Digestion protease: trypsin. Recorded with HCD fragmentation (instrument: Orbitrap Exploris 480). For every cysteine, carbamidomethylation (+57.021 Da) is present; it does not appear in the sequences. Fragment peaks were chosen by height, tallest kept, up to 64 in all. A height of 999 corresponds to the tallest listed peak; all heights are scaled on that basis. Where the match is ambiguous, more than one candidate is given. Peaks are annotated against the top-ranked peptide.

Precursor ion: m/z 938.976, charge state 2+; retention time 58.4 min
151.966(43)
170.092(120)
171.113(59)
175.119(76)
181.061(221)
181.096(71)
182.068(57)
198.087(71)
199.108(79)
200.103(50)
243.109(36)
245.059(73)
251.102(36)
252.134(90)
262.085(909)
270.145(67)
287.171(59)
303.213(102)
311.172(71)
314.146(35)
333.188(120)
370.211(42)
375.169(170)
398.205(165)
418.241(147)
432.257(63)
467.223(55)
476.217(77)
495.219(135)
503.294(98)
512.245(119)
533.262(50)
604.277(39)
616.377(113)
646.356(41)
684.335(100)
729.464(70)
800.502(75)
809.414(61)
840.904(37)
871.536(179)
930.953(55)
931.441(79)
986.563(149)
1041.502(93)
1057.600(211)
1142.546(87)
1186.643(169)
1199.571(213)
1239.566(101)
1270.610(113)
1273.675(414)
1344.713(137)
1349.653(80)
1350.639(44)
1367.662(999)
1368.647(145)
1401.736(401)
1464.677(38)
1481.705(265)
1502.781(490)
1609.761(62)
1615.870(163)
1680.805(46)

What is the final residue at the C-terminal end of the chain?
Arginine, R.

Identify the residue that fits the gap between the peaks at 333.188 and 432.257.
Here the gap is 99.069, a match for valine (V) with its residue mass of 99.068.

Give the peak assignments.
y1 = 175.119, y3 = 333.188, y4 = 432.257, y5 = 503.294, y6 = 616.377, y7 = 729.464, y8 = 800.502, y9 = 871.536, y10 = 986.563, y11 = 1057.600, y12 = 1186.643, y13 = 1273.675, y14 = 1344.713, y15 = 1401.736, y16 = 1502.781, y17 = 1615.870, b2 = 262.085, b3 = 375.169, b4 = 476.217, b6 = 604.277, b2-CH4SO = 198.087, b2-NH3 = 245.059, b3-CH4SO = 311.172, int(AV) = 171.113

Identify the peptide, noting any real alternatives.
NM[+15.9949]ITGASQ[+0.9840]ADAAILAVSAR
ID confidence: 99%

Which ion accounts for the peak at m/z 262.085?
m/z 262.085 is due to b2, that is, the first 2 residues (NM), charge 1+.

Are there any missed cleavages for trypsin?
It has none.

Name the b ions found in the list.
b2, b3, b4 and b6.

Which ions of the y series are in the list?
y1, y3, y4, y5, y6, y7, y8, y9, y10, y11, y12, y13, y14, y15, y16 and y17.